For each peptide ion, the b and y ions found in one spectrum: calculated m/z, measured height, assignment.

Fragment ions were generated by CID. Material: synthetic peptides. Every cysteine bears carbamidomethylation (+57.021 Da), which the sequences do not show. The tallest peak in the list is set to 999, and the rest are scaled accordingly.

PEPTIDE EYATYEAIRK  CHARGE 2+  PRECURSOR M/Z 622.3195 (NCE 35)
293.113	166	b2
303.214	250	y2
364.150	166	b3
390.224	416	y6^2+
416.298	166	y3
440.748	333	y7^2+
465.198	83	b4
476.267	999	y8^2+
487.335	666	y4
549.267	999	b9^2+
557.798	833	y9^2+
616.378	333	y5
779.441	999	y6
880.489	749	y7
951.526	583	y8
1097.526	250	b9

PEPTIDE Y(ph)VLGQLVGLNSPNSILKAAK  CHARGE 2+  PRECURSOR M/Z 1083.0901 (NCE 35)
343.105	50	b2
417.282	60	y4
456.189	100	b3
513.211	40	b4
530.366	100	y5
641.269	90	b5
643.450	30	y6
656.883	30	y13^2+
706.417	30	y14^2+
730.482	50	y7
754.354	200	b6
762.959	60	y15^2+
826.988	40	y16^2+
844.525	30	y8
853.422	210	b7
855.499	150	y17^2+
910.443	70	b8
912.041	130	y18^2+
941.578	290	y9
961.575	40	y19^2+
974.519	10	b18^2+
1023.527	140	b9
1028.610	310	y10
1137.570	50	b10
1142.653	410	y11
1224.602	50	b11
1255.737	130	y12
1312.758	999	y13
1411.827	320	y14
1435.698	10	b13
1524.911	160	y15
1635.814	20	b15
1709.991	20	y17
1748.898	20	b16
1876.993	10	b17
1948.030	10	b18

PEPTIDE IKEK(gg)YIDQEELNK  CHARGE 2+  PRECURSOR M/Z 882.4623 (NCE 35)
261.156	80	y2
371.229	110	b3
374.240	180	y3
494.751	10	y8^2+
502.774	80	b7^2+
503.282	230	y4
566.803	10	b8^2+
576.283	20	y9^2+
613.367	290	b4
631.325	70	b9^2+
632.325	220	y5
695.846	110	b10^2+
697.352	60	y10^2+
752.388	310	b11^2+
760.384	949	y6
761.873	270	y11^2+
776.430	410	b5
809.410	420	b12^2+
825.920	989	y12^2+
875.411	310	y7
889.514	300	b6
988.495	500	y8
1004.541	999	b7
1132.600	200	b8
1151.558	729	y9
1261.642	420	b9
1390.685	360	b10
1393.696	260	y10
1503.769	390	b11
1522.738	390	y11
1617.812	110	b12

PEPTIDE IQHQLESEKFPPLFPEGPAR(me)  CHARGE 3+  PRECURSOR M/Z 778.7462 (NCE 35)
242.150	20	b2
320.674	40	y6^2+
357.224	20	y3
379.209	50	b3
394.208	30	y7^2+
414.246	90	y4
499.277	60	y9^2+
507.267	40	b4
543.289	20	y5
547.803	999	y10^2+
620.352	170	b5
621.338	230	y11^2+
640.341	490	y6
669.346	110	b11^2+
685.385	60	y12^2+
717.872	20	b12^2+
749.394	100	b6
749.906	50	y13^2+
787.410	140	y7
793.422	60	y14^2+
836.426	30	b7
847.949	450	b14^2+
857.944	120	y15^2+
896.475	20	b15^2+
900.494	40	y8
914.486	230	y16^2+
960.996	70	b16^2+
965.469	70	b8
978.515	190	y17^2+
989.507	10	b17^2+
997.547	230	y9
1038.033	10	b18^2+
1047.044	450	y18^2+
1073.552	20	b19^2+
1093.564	80	b9
1094.599	330	y10
1240.632	260	b10
1241.668	190	y11
1694.890	10	b14

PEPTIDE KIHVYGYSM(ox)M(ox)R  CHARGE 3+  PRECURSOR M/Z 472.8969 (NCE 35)
175.119	36	y1
235.099	73	y3^2+
239.660	36	b4^2+
242.186	18	b2
278.615	254	y4^2+
321.192	490	b5^2+
322.154	109	y2
349.703	218	b6^2+
360.146	272	y5^2+
379.245	309	b3
388.657	164	y6^2+
431.235	926	b7^2+
478.314	182	b4
519.723	182	y8^2+
548.268	54	b9^2+
556.222	999	y4
588.252	182	y9^2+
621.786	36	b10^2+
641.377	109	b5
644.794	145	y10^2+
698.398	109	b6
719.285	218	y5
776.307	654	y6
861.462	91	b7
939.370	54	y7

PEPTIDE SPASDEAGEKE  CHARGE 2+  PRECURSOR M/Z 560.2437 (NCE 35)
185.092	59	b2
256.129	118	b3
276.155	176	y2
343.161	59	b4
458.188	176	b5
462.219	235	y4
468.201	176	y9^2+
486.717	176	b10^2+
516.728	999	y10^2+
533.257	764	y5
587.231	176	b6
658.268	176	b7
662.299	294	y6
715.289	118	b8
777.326	353	y7
844.332	294	b9
864.358	470	y8
935.395	470	y9
972.427	118	b10

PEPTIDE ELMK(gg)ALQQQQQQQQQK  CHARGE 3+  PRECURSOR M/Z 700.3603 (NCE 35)
243.134	70	b2
266.148	20	y4^2+
275.171	150	y2
308.660	20	b4^2+
330.177	10	y5^2+
374.174	100	b3
394.206	80	y6^2+
403.230	230	y3
458.236	180	y7^2+
464.750	20	b7^2+
522.265	260	y8^2+
528.779	60	b8^2+
531.289	270	y4
586.294	889	y9^2+
592.808	100	b9^2+
616.312	210	b4
650.324	999	y10^2+
656.838	280	b10^2+
659.347	470	y5
687.349	190	b5
706.866	90	y11^2+
720.867	80	b11^2+
742.384	829	y12^2+
784.896	110	b12^2+
787.406	450	y6
800.433	230	b6
848.925	230	b13^2+
863.453	609	y13^2+
912.955	300	b14^2+
915.464	250	y7
928.492	170	b7
928.973	789	y14^2+
976.984	300	b15^2+
985.515	20	y15^2+
1043.523	60	y8
1056.551	70	b8
1171.581	40	y9
1184.609	30	b9

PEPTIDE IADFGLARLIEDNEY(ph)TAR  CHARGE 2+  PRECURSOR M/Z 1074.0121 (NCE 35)
347.204	20	y3
590.233	80	y4
714.878	20	b13^2+
719.276	30	y5
730.332	30	y11^2+
765.851	50	y12^2+
779.399	10	b14^2+
822.393	30	y13^2+
833.319	480	y6
844.468	80	b8
850.904	40	y14^2+
900.914	40	b15^2+
924.438	999	y15^2+
948.346	190	y7
951.438	40	b16^2+
957.552	70	b9
981.951	180	y16^2+
986.956	20	b17^2+
1017.470	110	y17^2+
1190.473	70	y9
1199.678	140	b11
1303.557	100	y10
1314.705	390	b12
1428.748	30	b13
1459.658	20	y11
1530.695	20	y12
1557.791	50	b14
1972.905	20	b17

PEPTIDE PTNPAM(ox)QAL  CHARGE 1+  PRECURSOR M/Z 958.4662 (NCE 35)
313.151	20	b3
410.203	10	b4
478.233	60	y4
481.241	80	b5
549.270	20	y5
628.276	290	b6
646.323	999	y6
756.334	410	b7
760.366	270	y7
827.372	829	b8
861.413	20	y8